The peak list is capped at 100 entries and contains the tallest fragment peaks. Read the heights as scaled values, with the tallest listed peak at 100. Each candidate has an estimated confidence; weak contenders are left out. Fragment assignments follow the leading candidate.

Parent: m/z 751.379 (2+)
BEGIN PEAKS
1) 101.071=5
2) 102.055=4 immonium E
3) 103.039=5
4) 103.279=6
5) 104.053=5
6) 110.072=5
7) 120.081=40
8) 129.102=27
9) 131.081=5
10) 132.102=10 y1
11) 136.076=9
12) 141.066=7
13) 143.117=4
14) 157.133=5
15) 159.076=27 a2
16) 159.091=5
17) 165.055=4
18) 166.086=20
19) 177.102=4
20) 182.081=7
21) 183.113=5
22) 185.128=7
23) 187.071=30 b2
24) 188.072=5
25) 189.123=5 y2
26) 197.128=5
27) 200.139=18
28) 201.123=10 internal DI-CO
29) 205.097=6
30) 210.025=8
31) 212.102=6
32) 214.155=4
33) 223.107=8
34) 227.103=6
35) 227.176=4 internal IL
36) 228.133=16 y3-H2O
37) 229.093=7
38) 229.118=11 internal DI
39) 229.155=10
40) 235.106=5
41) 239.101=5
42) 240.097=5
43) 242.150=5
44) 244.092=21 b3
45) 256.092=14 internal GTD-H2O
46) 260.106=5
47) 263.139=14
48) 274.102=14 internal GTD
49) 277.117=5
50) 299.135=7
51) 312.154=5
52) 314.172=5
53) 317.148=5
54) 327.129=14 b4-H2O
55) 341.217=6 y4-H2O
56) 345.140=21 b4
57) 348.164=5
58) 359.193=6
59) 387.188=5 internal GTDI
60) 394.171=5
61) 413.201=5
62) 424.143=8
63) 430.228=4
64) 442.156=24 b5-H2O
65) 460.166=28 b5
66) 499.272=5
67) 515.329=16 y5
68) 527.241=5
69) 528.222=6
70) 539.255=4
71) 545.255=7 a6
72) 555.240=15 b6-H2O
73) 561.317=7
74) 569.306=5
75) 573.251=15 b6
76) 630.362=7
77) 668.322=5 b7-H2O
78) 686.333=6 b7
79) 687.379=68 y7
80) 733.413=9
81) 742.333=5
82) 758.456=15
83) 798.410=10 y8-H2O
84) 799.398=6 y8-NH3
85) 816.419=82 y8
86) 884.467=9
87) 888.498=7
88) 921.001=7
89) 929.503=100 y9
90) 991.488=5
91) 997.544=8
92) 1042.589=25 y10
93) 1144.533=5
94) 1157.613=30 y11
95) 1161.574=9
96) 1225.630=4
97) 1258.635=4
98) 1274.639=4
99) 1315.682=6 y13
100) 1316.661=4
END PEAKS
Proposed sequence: N(deam)AGTDILEGDRLGGL (prob. 0.99)
PTMs: deamidation on N1
Molecular formula: C62H104N18O25
Calculated mass: 1500.7420 Da
Matched intensity: 57%
Bond coverage: 10 of 14
Protein match: Histone deacetylase 11 (HDAC11, Q96DB2)
Protein positions: 257-271
Measured neutral mass: 1500.743 Da
Order not shown by the fragments: N1-A2, G9-D10, R11-G13

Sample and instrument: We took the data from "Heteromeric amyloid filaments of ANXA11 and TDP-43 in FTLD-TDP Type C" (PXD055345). organism=Homo sapiens. Recorded for this sample: material: prefrontal cortex, sarkosyl-insoluble filament extract; clinical group: FTLD-TDP type C; extract: sarkosyl-insoluble, chymotrypsin digest; fraction: 1. The digest was prepared with chymotrypsin. The peptide ions were fragmented by HCD; the mass spectrometer was Q Exactive Plus.